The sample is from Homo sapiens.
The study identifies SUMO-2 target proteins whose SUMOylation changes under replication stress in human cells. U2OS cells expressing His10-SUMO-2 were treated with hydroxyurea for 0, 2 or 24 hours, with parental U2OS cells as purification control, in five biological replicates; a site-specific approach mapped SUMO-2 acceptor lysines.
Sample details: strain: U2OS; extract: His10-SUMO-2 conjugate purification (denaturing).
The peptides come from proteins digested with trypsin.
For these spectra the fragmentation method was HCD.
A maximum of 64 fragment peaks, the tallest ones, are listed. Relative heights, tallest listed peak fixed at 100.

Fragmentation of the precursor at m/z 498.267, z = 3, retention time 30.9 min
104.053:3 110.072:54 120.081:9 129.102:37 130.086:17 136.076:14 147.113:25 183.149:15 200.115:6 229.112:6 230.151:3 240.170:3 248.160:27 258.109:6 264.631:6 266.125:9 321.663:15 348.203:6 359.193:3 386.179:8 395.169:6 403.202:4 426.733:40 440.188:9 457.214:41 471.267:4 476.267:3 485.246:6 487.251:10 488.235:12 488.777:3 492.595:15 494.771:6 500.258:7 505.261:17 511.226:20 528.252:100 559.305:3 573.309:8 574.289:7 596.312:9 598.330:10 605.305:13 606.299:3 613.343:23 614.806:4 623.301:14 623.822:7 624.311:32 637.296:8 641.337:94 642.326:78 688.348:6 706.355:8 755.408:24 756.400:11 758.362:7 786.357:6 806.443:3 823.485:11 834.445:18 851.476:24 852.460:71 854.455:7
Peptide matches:
1. (carb)-RQEALPLHQETK 0.99
Monoisotopic mass: 1491.7794 Da
From protein: Kinectin (KTN1, Q86UP2)
Residues: 190-201
Species: Homo sapiens
Precursor neutral mass: 1491.779 Da
Annotation: 147.11 y1, 248.16 y2, 505.26 y4, 642.33 y5, 321.66 y5++, 755.41 y6, 852.46 y7, 426.73 y7++, 200.12 b1, 457.21 b3, 229.11 b3++, 528.25 b4, 264.63 b4++, 641.34 b5, 851.48 b7, 494.77 b8++, 129.10 y1-H2O, 130.09 y1-NH3, 230.15 y2-H2O, 359.19 y3-H2O, 487.25 y4-H2O, 488.24 y4-NH3, 440.19 b3-NH3, 511.23 b4-NH3, 624.31 b5-NH3, 834.45 b7-NH3, 614.81 b10-NH3++, 500.26 a4, 613.34 a5, 823.49 a7, 492.60 precursor-NH3+++, 258.11 QE internal, 266.13 HQ internal, 348.20 PLH internal, 395.17 HQE internal, 605.31 PLHQE internal, 706.36 PLHQET internal, 110.07 immonium H